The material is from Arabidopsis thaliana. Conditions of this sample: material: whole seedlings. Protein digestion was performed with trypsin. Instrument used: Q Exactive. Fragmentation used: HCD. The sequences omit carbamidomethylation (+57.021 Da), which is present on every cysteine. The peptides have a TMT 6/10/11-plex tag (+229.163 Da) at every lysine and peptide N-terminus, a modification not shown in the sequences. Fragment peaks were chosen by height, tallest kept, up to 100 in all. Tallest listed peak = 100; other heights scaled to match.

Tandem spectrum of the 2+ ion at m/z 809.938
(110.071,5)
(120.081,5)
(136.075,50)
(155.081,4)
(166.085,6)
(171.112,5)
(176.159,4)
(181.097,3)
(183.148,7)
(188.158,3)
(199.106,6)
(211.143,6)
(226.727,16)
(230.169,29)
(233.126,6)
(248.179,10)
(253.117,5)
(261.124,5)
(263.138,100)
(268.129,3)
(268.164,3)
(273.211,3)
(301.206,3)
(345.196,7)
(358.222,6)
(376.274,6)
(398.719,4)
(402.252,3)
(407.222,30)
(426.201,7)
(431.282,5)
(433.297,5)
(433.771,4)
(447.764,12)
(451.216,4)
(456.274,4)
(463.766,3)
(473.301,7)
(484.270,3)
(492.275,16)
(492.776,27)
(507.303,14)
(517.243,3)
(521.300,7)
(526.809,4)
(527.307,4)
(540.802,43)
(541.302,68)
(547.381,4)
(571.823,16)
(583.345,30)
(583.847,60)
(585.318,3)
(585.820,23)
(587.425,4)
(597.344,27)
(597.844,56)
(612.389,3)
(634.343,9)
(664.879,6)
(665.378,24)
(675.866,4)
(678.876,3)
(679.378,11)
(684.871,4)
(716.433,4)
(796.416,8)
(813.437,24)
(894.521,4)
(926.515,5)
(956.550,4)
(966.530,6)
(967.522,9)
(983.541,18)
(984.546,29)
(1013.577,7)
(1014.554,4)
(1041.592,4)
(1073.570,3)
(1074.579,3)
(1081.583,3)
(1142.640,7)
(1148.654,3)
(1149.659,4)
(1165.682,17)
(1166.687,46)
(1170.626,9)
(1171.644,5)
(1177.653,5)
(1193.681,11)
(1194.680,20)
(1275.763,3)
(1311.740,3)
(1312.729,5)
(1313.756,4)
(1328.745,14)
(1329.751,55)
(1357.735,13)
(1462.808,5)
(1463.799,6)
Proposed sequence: SRPAGDLGPLYPF
Match confidence: 0.99
Lower-ranked matches: -
Modifications: only the fixed ones
Molecular formula: C73[13C]4H116N17[15N]O20
Monoisotopic mass: 1617.8718 Da
Intensity explained: 34%
Bond coverage: 8 of 12
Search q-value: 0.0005
Measured neutral mass: 1617.861 Da
Cleavage: one end was not made by the enzyme
Order taken from the database: S1-R2, P3-D6
Matched peaks: 120.08 imm. F | 136.08 imm. Y | 166.09 y1 | 230.17 cleaved tag | 263.14 y2 | 268.16 internal LGP | 407.22 b6(2+) | 426.20 y3 | 456.27 b2-17 | 463.77 b7(2+) | 473.30 b2 | 492.28 b8(2+) | 540.80 b9(2+) | 597.34 b10(2+) | 678.88 b11(2+) | 796.42 b6-17 | 813.44 b6 | 926.52 b7 | 983.54 b8 | 1165.68 a10 | 1193.68 b10